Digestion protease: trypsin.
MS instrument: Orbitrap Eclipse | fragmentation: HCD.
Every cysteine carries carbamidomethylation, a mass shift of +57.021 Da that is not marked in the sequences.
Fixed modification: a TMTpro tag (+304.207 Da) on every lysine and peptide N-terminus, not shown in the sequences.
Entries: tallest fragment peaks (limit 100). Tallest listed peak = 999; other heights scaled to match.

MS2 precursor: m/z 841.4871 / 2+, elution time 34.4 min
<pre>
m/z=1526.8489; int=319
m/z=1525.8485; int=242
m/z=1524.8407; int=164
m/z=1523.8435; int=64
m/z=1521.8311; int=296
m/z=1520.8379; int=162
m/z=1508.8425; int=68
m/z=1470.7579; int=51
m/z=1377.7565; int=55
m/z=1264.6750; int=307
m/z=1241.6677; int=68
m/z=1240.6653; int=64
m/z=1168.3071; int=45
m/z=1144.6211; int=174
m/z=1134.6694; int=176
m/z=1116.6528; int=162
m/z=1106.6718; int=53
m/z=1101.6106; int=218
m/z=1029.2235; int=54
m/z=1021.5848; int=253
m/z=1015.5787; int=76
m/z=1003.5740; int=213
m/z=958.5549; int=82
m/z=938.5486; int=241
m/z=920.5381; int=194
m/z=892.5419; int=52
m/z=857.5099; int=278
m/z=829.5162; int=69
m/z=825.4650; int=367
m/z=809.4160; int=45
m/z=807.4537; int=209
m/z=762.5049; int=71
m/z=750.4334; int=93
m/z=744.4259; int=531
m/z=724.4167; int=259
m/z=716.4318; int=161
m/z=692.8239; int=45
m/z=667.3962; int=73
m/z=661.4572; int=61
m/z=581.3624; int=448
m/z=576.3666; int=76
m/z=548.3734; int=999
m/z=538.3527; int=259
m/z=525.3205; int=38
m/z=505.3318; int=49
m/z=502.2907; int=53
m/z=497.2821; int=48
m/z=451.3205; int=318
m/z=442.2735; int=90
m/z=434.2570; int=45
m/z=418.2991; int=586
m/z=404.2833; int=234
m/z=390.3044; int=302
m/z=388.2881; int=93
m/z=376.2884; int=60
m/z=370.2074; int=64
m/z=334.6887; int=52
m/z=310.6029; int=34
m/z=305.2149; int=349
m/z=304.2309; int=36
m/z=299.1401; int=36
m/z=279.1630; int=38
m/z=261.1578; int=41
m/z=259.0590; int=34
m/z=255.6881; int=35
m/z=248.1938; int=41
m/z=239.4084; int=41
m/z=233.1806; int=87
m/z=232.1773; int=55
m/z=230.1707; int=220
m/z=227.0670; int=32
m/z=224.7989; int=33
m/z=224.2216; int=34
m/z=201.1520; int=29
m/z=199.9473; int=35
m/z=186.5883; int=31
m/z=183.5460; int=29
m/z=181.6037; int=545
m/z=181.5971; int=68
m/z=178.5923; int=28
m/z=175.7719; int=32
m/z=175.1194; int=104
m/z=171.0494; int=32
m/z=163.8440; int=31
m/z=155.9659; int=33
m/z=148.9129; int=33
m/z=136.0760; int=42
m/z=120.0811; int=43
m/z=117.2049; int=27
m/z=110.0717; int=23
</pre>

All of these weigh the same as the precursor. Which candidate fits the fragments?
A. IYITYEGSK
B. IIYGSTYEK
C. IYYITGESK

C fits best.

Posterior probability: 99%
Ion assignments:
| m/z | ion |
|---|---|
| 418.2991 | b1+ |
| 744.4259 | b3+ |
| 581.3624 | b2+ |
| 825.4650 | y5+ |
| 305.2149 | cleaved tag |
| 451.3205 | y1+ |
| 1264.6750 | y8+ |
| 390.3044 | a1+ |
| 857.5099 | b4+ |
| 538.3527 | y2+ |
| 724.4167 | y4+ |
| 938.5486 | y6+ |
| 1101.6106 | y7+ |
| 807.4537 | y5-H2O+ |
| 920.5381 | y6-H2O+ |
| 1144.6211 | b7+ |
| 716.4318 | a3+ |
| 958.5549 | b5+ |
| 1015.5787 | b6+ |
| 667.3962 | y3+ |
| 829.5162 | a4+ |
| 136.0760 | immonium Y |